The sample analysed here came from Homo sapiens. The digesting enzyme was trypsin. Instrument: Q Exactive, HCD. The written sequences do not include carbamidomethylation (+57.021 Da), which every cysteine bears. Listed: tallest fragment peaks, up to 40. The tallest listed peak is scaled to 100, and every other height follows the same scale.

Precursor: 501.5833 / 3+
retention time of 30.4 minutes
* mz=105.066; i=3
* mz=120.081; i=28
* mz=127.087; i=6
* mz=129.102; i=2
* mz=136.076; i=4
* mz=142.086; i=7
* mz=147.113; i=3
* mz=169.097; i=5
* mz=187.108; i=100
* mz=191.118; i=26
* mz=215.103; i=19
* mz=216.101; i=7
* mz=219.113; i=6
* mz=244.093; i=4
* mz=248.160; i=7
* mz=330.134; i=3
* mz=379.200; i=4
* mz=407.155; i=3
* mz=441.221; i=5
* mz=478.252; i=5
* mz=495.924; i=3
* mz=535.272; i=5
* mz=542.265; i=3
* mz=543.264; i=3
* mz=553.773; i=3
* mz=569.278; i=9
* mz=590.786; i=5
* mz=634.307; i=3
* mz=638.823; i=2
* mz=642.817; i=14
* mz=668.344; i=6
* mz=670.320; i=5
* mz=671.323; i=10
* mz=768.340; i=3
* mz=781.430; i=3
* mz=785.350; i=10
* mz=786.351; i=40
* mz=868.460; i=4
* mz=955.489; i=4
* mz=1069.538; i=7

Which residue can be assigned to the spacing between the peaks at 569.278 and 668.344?
Spacing 99.066 -> valine (V), residue mass 99.068.

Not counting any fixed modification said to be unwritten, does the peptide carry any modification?
No, nothing to report.

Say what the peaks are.
y3+ 441.221 | y4+ 569.278 | y5+ 668.344 | y6+ 781.430 | y7+ 868.460 | y8+ 955.489 | y8++ 478.252 | y9+ 1069.538 | y9++ 535.272 | y11++ 642.817 | b2+ 219.113 | y10-NH3++ 590.786 | y11-NH3++ 634.307 | a2+ 191.118 | imm. F 120.081

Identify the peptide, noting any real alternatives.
{"AFSQNSSLVQHER": "99%"}
Likely also present: DVDGAYMTK, 2+, precursor 500.23. Ions: y1+ 147.113 | b2+ 215.103 | y2+ 248.160 | y3+ 379.200 | y4+ 542.265 | y6+ 670.320 | y7+ 785.350